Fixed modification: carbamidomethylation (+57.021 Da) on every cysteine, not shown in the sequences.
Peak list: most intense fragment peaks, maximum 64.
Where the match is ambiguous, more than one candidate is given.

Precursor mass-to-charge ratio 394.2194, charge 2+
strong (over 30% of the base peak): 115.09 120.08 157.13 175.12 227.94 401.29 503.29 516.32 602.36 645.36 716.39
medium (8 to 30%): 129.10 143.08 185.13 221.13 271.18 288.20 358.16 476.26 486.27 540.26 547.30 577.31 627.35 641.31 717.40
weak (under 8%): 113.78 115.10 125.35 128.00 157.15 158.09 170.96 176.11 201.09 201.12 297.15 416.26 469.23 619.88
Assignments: 115.09 a2, 143.08 b2, 158.09 y1-NH3, 175.12 y1, 201.09 int AE, 271.18 y2-NH3, 288.20 y2, 358.16 int EDL, 401.29 y3, 516.32 y4, 627.35 y5-H2O, 645.36 y5, 716.39 y6
Plausible peptides:
- AAEDLLR, 99%
Monoisotopic mass: 786.4236 Da; Explained intensity: 45%; Backbone bonds with an ion: 6 of 6; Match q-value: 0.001; From protein: Sorting nexin-15 (Snx15, A0AAX6QYL7); Location: 99-105; Organism: Heterocephalus glaber; Residues the ladder does not order: none

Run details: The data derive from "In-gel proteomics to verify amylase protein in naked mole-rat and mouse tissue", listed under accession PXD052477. The study covers Mus musculus and Heterocephalus glaber. Experimental condition: extract: in-gel tryptic digest. For digestion, trypsin was used. MS/MS on Orbitrap Exploris 480, fragmentation by HCD.